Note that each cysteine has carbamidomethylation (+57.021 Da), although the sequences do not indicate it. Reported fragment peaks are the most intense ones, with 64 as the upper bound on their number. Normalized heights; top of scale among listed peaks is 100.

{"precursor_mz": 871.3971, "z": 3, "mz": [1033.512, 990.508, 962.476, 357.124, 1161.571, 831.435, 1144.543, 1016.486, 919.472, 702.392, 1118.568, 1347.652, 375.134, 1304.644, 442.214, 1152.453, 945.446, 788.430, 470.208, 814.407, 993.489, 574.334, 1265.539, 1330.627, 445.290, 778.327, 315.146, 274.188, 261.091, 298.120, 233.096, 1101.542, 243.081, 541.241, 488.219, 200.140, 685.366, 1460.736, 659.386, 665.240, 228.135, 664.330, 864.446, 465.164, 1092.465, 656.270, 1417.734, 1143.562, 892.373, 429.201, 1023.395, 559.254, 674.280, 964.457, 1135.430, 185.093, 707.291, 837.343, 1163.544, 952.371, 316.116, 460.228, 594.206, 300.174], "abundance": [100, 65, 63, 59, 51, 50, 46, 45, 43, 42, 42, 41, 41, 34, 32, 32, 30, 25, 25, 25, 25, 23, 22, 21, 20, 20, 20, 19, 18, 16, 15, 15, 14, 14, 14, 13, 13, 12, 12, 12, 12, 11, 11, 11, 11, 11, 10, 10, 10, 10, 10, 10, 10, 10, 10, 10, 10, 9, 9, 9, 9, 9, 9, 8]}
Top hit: EMNIADYDAELWQAMEQEK[+43.0058]VR
Reliability: high
Chemical formula: C111H170N30O39S2; Share of listed intensity explained: 69%; Cleavages seen: 17 of 20; Measured neutral mass: 2611.169 Da
Peak identities:
200.140 internal-NI-CO
228.135 internal-NI
233.096 a2
243.081 b2-H2O
261.091 b2
274.188 y2
300.174 internal-LW
315.146 internal-WQ
316.116 internal-DAE
357.124 b3-H2O
375.134 b3
429.201 internal-DAEL
445.290 y3
465.164 internal-ADYD
470.208 b4-H2O
488.219 b4
541.241 b5-H2O
559.254 b5
574.334 y4
656.270 b6-H2O
674.280 b6
685.366 y5-NH3
702.392 y5
814.407 y6-NH3
831.435 y6
837.343 b7
945.446 y7-NH3
952.371 b8
962.476 y7
1016.486 y8-NH3
1033.512 y8
1135.430 b10-NH3
1143.562 y9-H2O
1144.543 y9-NH3
1152.453 b10
1161.571 y9
1265.539 b11
1330.627 y10-NH3
1347.652 y10
1460.736 y11

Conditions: The biological source of the sample is Enterobacter cloacae. Recorded for this sample: strain: ATCC 23355; material: cell lysate; extract: streptavidin enrichment of click-labelled proteins. The proteins had been digested by trypsin. Instrument for these spectra: Q Exactive Plus. The software merged each recognised isotope cluster into one peak at charge 1.